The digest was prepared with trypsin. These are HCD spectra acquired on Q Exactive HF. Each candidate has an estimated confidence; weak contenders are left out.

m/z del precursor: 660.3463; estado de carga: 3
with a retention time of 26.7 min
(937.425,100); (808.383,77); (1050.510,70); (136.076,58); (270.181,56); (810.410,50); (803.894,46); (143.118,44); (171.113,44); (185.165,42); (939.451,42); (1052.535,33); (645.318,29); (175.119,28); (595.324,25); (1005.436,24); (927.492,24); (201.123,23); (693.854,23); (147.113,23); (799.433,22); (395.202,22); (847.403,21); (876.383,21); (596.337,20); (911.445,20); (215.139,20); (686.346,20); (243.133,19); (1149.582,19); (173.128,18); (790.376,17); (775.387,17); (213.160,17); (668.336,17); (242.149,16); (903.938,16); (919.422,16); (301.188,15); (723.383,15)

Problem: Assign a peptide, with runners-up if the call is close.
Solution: KQNEVSIQLESQTVGYR
Estimated confidence: firm

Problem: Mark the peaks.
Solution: 136.076 = imm(Y) | 175.119 = y1 | 395.202 = y3 | 595.324 = y5 | 668.336 = b6-18 | 686.346 = b6 | 723.383 = y6 | 799.433 = b7 | 810.410 = y7 | 927.492 = b8 | 939.451 = y8 | 1052.535 = y9